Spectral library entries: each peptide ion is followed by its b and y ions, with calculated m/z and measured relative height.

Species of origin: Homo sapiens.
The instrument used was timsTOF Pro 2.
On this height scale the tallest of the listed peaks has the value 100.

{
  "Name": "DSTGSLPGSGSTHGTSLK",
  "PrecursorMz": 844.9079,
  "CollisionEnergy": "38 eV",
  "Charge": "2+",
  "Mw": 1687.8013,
  "Mz": [347.229,361.135,448.167,448.277,505.298,561.251,642.357,658.304,715.326,743.405,887.458,974.490,1031.512,1128.564,1184.518],
  "int": [17,13,27,65,93,100,12,77,59,30,57,14,29,53,33],
  "assignment": ["y3","b4","b5","y4","y5","b6","y6","b7","b8","y7","y9","y10","y11","y12","b13"]
}

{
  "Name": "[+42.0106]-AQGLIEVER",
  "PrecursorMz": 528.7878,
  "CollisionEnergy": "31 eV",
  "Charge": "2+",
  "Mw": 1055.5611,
  "Mz": [242.114,299.135,304.162,403.230,412.219,525.303,532.273,645.357,758.441,815.462,943.521],
  "int": [43,37,22,74,31,5,89,100,31,83,4],
  "assignment": ["b2","b3","y2","y3","b4","b5","y4","y5","y6","y7","y8"]
}

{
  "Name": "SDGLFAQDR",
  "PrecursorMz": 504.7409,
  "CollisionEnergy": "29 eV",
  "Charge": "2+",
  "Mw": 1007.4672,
  "Mz": [260.088,373.172,418.204,489.242,636.310,749.394,806.416],
  "int": [46,95,82,82,45,100,38],
  "assignment": ["b3","b4","y3","y4","y5","y6","y7"]
}

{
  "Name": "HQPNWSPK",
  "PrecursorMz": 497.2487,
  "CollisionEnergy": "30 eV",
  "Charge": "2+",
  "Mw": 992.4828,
  "Mz": [244.166,266.125,331.198,517.277,631.320,663.300,728.373,750.332,856.431],
  "int": [52,100,88,42,11,26,30,28,12],
  "assignment": ["y2","b2","y3","y4","y5","b5","y6","b6","y7"]
}

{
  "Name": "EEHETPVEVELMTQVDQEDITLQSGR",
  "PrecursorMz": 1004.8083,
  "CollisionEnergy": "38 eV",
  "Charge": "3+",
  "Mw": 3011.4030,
  "Mz": [232.140,319.172,447.231,476.206,525.194,525.741,560.315,590.262,626.242,646.804,661.363,680.839,712.324,723.294,744.868,762.848,774.447,795.392,822.363,826.877,876.411,889.474,917.454,951.405,981.975,1018.516,1050.474,1062.475,1119.989,1176.531,1179.516,1261.602,1347.626],
  "int": [87,100,86,54,23,39,24,61,10,49,36,44,23,60,60,46,10,48,12,51,42,32,13,28,51,25,13,11,28,47,11,10,33],
  "assignment": ["y2","y3","y4","b8^2","b4","b9^2","y5","b10^2","b5","b11^2","y6","y12^2","b12^2","b6","y13^2","b13^2","y7","y14^2","b7","b14^2","b15^2","y8","y16^2","b8","y17^2","y9","b9","b18^2","b19^2","b20^2","b10","y11","b23^2"]
}

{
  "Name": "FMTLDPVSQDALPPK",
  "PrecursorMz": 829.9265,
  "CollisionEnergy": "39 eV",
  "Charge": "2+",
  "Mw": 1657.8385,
  "Mz": [244.166,279.116,341.218,380.164,493.248,525.340,608.275,640.366,705.328,768.425,804.396,855.457,954.525,1051.578,1166.605,1279.689,1318.635,1380.737],
  "int": [43,79,100,71,52,18,62,17,9,7,19,40,30,52,30,15,18,8],
  "assignment": ["y2","b2","y3","b3","b4","y5","b5","y6","b6","y7","b7","y8","y9","y10","y11","y12","b12","y13"]
}

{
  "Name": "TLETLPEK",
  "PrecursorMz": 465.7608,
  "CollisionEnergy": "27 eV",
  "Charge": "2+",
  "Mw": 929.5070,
  "Mz": [215.139,276.155,344.182,373.208,445.229,486.292,587.340,716.383,829.467],
  "int": [9,8,17,100,2,18,23,70,17],
  "assignment": ["b2","y2","b3","y3","b4","y4","y5","y6","y7"]
}

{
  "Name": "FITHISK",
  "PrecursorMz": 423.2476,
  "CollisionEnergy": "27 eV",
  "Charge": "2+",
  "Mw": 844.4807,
  "Mz": [234.145,347.229,484.288,499.266,585.336,698.420,699.382],
  "int": [55,75,51,44,100,17,49],
  "assignment": ["y2","y3","y4","b4","y5","y6","b6"]
}

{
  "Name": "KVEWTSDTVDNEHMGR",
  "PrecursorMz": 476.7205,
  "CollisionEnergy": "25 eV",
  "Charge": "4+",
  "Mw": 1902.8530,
  "Mz": [232.140,272.150,357.213,363.181,372.166,429.680,479.214,500.240,529.738,543.293,587.251,629.282,630.767,644.340,743.325,846.399,858.352,957.421],
  "int": [42,65,45,100,49,82,92,47,31,48,56,41,54,28,32,71,34,40],
  "assignment": ["y2","b4^2","b3","y3","y6^2","y7^2","y8^2","y4","y9^2","b4","y10^2","y5","y11^2","b5","y6","b7","y7","y8"]
}

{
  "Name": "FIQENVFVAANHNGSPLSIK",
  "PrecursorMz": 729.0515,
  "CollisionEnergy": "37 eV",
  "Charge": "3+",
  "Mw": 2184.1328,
  "Mz": [260.197,261.160,347.229,389.218,476.764,518.261,533.786,557.366,569.304,604.823,632.304,644.398,654.357,701.419,727.891,731.372,771.378,777.425,815.462,834.447,898.968,952.521,962.997,963.479,1066.564,1119.583,1137.601,1208.638,1307.707,1454.775],
  "int": [6,19,16,39,34,14,8,36,29,31,14,15,40,33,100,15,6,37,29,38,33,21,54,19,6,28,6,12,6,18],
  "assignment": ["y2","b2","y3","b3","y9^2","b4","y10^2","y5","y11^2","y12^2","b5","y6","y13^2","y7","y14^2","b6","b14^2","y15^2","y8","y16^2","y17^2","y9","y18^2","b18^2","y10","b10","y11","y12","y13","y14"]
}

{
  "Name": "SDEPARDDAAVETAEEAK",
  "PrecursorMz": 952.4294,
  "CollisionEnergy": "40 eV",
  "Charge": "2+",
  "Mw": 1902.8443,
  "Mz": [218.150,476.235,547.272,648.320,771.327,886.354,1133.532],
  "int": [100,51,66,74,74,19,43],
  "assignment": ["y2","y4","y5","y6","b7","b8","y11"]
}

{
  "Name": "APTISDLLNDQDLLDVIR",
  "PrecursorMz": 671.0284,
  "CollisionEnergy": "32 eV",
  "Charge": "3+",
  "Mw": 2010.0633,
  "Mz": [502.298,585.288,615.382,698.372,728.466,811.456,843.493,971.552],
  "int": [45,41,95,84,100,100,41,75],
  "assignment": ["y4","b6","y5","b7","y6","b8","y7","y8"]
}

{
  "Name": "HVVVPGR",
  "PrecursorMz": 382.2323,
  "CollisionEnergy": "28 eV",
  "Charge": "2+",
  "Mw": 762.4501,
  "Mz": [237.135,329.193,336.203,428.262,435.271,527.330,626.398],
  "int": [25,47,10,45,15,100,78],
  "assignment": ["b2","y3","b3","y4","b4","y5","y6"]
}

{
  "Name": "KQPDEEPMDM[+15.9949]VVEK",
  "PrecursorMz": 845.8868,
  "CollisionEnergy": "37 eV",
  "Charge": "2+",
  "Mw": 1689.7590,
  "Mz": [257.161,469.241,621.328,727.326,1217.481,1434.613],
  "int": [48,83,53,58,59,100],
  "assignment": ["b2","b4","y5","b6","b10","y12"]
}